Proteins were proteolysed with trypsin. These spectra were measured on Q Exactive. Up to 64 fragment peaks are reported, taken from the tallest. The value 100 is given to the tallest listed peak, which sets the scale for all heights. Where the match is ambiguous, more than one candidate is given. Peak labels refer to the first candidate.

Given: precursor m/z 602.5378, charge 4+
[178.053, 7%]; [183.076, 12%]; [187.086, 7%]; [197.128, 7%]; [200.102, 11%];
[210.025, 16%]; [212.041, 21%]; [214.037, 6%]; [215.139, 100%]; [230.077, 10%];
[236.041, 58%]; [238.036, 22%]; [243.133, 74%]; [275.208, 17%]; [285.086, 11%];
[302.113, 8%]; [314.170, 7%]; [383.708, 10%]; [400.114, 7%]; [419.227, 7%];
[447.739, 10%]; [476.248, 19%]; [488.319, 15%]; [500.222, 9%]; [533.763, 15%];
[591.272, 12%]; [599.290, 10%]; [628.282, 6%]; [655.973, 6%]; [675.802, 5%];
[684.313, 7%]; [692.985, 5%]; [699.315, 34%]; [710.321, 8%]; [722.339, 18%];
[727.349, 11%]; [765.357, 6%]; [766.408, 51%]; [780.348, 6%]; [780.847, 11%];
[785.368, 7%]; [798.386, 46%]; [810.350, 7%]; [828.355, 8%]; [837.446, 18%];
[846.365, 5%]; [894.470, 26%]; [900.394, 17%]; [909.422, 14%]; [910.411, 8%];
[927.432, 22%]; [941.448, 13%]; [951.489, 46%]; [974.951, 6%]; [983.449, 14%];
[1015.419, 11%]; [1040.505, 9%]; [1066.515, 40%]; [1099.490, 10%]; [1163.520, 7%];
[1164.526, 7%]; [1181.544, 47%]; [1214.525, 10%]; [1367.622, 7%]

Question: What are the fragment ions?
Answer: 215.139 a2, 243.133 b2, 766.408 y6, 1181.544 y11, 951.489 y9, 1066.515 y10, 894.470 y8, 476.248 y9++, 837.446 y7, 722.339 y21+++, 275.208 y2, 488.319 y4, 533.763 y10++, 983.449 y19++, 941.448 b10, 591.272 y11++, 200.102 internal-AQ, 230.077 internal-DN, 383.708 y6++, 447.739 y8++, 1040.505 b11, 302.113 internal-WD, 1164.526 y11-NH3, 1367.622 y12, 419.227 y7++, 314.170 b3, 684.313 y12++, 974.951 y19-NH3++, 655.973 y19+++, 765.357 y22+++, 675.802 y12-NH3++

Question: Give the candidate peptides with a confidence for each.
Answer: LEAQGGRGGDVWDDGGAYDNVKK
Confidence: firm
Other candidates: none close

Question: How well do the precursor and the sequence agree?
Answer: Taking 602.5373 as the calculated m/z, the error equals +0.9 ppm.